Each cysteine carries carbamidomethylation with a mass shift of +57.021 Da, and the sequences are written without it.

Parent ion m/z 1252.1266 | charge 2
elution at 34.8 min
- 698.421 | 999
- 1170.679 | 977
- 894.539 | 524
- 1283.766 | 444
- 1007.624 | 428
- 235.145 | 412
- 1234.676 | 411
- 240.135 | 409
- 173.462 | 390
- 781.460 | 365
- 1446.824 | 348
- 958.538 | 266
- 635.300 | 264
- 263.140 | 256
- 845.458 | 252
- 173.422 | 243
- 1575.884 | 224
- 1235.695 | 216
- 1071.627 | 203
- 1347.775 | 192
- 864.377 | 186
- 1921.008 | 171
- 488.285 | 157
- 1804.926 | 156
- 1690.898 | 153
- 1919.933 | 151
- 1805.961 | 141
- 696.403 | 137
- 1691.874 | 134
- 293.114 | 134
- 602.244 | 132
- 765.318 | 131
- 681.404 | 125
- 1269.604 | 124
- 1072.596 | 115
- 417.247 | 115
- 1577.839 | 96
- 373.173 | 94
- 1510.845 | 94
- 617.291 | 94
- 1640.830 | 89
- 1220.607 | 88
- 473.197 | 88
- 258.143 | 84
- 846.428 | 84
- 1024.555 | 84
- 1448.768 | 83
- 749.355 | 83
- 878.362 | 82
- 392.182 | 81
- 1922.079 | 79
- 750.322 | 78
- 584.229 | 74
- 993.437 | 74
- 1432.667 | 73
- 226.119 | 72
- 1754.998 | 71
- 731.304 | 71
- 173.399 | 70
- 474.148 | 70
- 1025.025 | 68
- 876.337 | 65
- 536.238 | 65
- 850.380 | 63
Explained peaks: 235.145 (a_2), 263.140 (b_2), 373.173 (internal EKD), 392.182 (b_3), 417.247 (y_3), 473.197 (internal KDND), 474.148 (internal DNDE), 488.285 (y_4), 536.238 (internal YEKD), 617.291 (b_5-H2O), 635.300 (b_5), 698.421 (y_6), 749.355 (b_6), 781.460 (y_7-CH4SO), 845.458 (y_7), 864.377 (b_7), 894.539 (y_8-CH4SO), 958.538 (y_8), 1007.624 (y_9-CH4SO), 1071.627 (y_9), 1347.775 (y_11), 1510.845 (y_12), 1575.884 (y_13-CH4SO)
Shortlist: {"VYEKDNDEYIYILM[Oxidation]PLALRE": "99%"}
Mods: oxidation on M14
Elemental formula: C114H175N25O36S
Precursor error: +1.4 ppm
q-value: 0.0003
From protein: DNA polymerase III, beta subunit (dnaN, D5RFT5)
Neutral mass: 2502.239 Da

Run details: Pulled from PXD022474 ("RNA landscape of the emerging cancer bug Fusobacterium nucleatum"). Source species: Fusobacterium nucleatum subsp. nucleatum ATCC 23726. The sample: strain: ATCC 23726. The proteins had been digested by trypsin. MS2 spectra: HCD, acquired on Orbitrap Fusion.